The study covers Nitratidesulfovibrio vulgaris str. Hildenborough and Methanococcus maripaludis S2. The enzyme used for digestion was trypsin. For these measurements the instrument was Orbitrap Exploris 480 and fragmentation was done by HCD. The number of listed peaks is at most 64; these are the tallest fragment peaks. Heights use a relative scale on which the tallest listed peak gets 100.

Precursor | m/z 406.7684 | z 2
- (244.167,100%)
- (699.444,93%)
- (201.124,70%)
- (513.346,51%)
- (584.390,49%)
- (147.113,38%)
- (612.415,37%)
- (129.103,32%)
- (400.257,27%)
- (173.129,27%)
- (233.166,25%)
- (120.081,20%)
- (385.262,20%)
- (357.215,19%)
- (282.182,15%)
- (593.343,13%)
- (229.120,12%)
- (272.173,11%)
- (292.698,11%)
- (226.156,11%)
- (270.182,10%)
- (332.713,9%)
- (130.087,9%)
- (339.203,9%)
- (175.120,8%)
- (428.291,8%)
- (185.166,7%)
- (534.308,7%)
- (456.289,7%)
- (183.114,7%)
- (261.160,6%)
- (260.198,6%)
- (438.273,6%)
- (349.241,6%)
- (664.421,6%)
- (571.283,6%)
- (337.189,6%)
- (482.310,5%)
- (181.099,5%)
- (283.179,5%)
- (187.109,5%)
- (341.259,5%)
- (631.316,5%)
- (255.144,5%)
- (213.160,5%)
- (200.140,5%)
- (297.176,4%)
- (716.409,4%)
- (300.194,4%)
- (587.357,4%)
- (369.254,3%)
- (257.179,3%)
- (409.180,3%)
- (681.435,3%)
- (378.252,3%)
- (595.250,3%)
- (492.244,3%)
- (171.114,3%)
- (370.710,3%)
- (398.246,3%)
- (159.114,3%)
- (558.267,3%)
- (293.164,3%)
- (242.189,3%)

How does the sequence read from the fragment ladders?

Precursor: m/z 406.7684; charge: 2+; neutral mass: 811.522 Da.

The y ions, taken from the C-terminus, build up from water plus a proton (19.018):
y1 147.113: +128.095 = K
y2 244.167: +97.054 = P
y 400.257: +156.090 = possibly R, or G + V (order not shown)
y 513.346: +113.089 = L/I
y 612.415: +99.069 = V
y 699.444: +87.029 = S
Last y ion to whole peptide (MH+): 113.09 = L/I

Reading from the N-terminal end, the b series starts at a proton (1.007):
b2 201.124: +200.117 = possibly L/I + S, or T + V (order not shown)
b3 300.194: +99.070 = V

Reading, N- to C-terminus: LSVL<156.090>PK (unresolved stretches are given as masses). L is written for L/I.

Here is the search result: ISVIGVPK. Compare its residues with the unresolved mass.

Gap 156.090 -> GV (156.090)
Calculated mass 811.517 Da; observed 811.522 Da.

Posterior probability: 99%
Peak identities:
m/z 244.167: y2
m/z 699.444: y7
m/z 201.124: b2
m/z 513.346: y5
m/z 147.113: y1
m/z 612.415: y6
m/z 129.103: y1-H2O
m/z 400.257: y4
m/z 173.129: a2
m/z 357.215: SVIG internal
m/z 282.182: b3-H2O
m/z 226.156: y2-H2O
m/z 270.182: VIG internal
m/z 130.087: y1-NH3
m/z 185.166: VI-CO internal
m/z 183.114: b2-H2O
m/z 187.109: SV internal
m/z 213.160: VI internal
m/z 300.194: b3
m/z 369.254: VIGV internal
m/z 681.435: y7-H2O
m/z 171.114: IG internal
m/z 159.114: SV-CO internal